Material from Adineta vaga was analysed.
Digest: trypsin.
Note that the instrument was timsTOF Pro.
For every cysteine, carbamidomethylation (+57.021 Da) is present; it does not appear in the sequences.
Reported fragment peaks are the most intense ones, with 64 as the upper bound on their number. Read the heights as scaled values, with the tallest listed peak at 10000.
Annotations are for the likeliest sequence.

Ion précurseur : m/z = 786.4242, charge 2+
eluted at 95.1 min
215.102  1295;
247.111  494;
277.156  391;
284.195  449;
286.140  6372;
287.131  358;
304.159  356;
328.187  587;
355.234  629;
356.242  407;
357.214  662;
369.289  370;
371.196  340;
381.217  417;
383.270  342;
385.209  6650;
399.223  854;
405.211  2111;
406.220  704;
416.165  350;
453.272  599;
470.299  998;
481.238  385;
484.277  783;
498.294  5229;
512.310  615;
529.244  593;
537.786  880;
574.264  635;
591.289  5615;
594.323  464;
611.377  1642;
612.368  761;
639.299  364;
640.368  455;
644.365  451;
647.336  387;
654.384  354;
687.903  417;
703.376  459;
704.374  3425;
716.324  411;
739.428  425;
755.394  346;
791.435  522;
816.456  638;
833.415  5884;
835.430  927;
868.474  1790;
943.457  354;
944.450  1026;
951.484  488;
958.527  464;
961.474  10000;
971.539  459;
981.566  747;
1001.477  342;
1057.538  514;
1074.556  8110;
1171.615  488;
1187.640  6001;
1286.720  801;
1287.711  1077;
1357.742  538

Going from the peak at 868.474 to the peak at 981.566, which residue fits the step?
Difference 113.092, in line with leucine or isoleucine (L/I) (residue mass 113.084).

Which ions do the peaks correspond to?
304.16 = y_2 +ER, 405.21 = y_3 +T, 591.29 = y_4 +W, 704.37 = y_5 +I, 833.42 = y_6 +E, 961.47 = y_7 +Q, 481.24 = y_7(2+), 1074.56 = y_8 +I, 537.79 = y_8(2+), 1187.64 = y_9 +L, 594.32 = y_9(2+), 1286.72 = y_10 +V, 1357.74 = y_11 +A, 215.10 = b_2 +DV, 286.14 = b_3 +A, 385.21 = b_4 +V, 498.29 = b_5 +L, 611.38 = b_6 +I, 739.43 = b_7 +Q, 868.47 = b_8 +E, 981.57 = b_9 +I, 287.13 = y_2-17, 574.26 = y_4-17, 943.46 = y_7-18, 944.45 = y_7-17, 1057.54 = y_8-17, 357.21 = a_4, 470.30 = a_5, 284.20 = internal AVL, 355.23 = internal LIQ, 371.20 = internal IQE, 484.28 = internal LIQE

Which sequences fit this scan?
DVAVLIQEIWTER
Probability: 99%
Not ruled out: none found

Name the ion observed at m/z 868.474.
The peak at m/z 868.474 belongs to b_8, i.e. the first 8 residues (DVAVLIQE), charge 1+.

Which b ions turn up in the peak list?
b2, b3, b4, b5, b6, b7, b8 and b9.

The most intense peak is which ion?
The signal at m/z 961.474 corresponds to y_7, namely the last 7 residues (QEIWTER), charge 1+.